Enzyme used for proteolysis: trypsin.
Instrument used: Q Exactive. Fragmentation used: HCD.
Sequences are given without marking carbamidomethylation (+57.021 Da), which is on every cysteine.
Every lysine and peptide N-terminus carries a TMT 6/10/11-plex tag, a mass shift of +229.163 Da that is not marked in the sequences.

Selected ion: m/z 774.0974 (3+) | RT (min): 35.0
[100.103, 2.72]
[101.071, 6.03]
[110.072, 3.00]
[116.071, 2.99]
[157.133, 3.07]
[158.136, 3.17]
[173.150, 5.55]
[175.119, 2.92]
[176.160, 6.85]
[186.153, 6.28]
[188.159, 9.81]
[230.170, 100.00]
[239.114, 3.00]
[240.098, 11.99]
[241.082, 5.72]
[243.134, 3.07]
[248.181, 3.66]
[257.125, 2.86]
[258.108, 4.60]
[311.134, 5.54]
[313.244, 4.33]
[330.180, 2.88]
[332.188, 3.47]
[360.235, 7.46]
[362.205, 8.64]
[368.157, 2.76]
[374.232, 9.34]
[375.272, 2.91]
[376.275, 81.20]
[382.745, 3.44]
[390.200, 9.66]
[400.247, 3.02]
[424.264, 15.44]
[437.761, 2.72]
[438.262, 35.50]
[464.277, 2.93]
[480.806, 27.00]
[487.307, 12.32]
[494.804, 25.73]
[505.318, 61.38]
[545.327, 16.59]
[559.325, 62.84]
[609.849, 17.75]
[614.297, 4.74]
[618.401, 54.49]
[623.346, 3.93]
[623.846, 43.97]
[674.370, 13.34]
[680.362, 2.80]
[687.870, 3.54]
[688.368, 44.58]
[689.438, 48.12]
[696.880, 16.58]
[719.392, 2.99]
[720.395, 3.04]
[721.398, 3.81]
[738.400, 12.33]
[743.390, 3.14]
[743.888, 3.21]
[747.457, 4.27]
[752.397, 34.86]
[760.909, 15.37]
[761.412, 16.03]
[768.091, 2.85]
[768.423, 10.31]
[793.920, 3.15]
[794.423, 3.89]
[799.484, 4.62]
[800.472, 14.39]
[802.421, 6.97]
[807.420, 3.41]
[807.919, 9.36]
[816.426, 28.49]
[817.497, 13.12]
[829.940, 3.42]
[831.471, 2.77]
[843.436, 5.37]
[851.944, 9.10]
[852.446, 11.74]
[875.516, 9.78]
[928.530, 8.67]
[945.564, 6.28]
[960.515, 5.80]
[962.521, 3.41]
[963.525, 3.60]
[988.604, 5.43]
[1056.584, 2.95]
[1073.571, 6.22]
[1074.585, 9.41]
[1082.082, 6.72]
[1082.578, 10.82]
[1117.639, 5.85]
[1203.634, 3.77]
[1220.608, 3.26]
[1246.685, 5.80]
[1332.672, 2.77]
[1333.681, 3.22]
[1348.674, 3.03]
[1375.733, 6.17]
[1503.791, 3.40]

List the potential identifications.
  CKQLEEEQQALQ[+0.9840]K (confidence 0.99)

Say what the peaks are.
101.071 (immonium Q); 230.170 (whole tag); 240.098 (internal EQ-H2O); 243.134 (internal LE); 257.125 (internal QQ); 258.108 (internal EQ); 362.205 (a1+); 374.232 (b2++); 376.275 (y1+); 390.200 (b1+); 438.262 (b3++); 487.307 (y2-H2O+); 494.804 (b4++); 505.318 (y2+); 559.325 (b5++); 618.401 (y3+); 623.846 (b6++); 688.368 (b7++); 689.438 (y4+); 743.390 (b8-H2O++); 743.888 (b8-NH3++); 747.457 (b2+); 752.397 (b8++); 768.091 (precursor-H2O+++); 768.423 (precursor-NH3+++); 800.472 (y5-NH3+); 807.420 (b9-H2O++); 807.919 (b9-NH3++); 816.426 (b9++); 817.497 (y5+); 843.436 (b10-NH3++); 851.944 (b10++); 852.446 (b10++ isotope); 875.516 (b3+); 928.530 (y6-NH3+); 945.564 (y6+); 988.604 (b4+); 1056.584 (y7-H2O+); 1117.639 (b5+); 1203.634 (y8+); 1246.685 (b6+); 1332.672 (y9+); 1333.681 (y9+ isotope); 1375.733 (b7+); 1503.791 (b8+)

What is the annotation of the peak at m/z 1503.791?
m/z 1503.791 corresponds to b8+, i.e. the first 8 residues (CKQLEEEQ), charge 1+.

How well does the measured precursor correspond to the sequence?
The calculated m/z comes out at 774.0977, for an error of -0.4 ppm.

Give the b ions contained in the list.
b1, b2, b3, b4, b5, b6, b7, b8, b9 and b10.

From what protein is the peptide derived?
Tropomyosin beta chain (Tpm2, P58774), residues 36 to 48.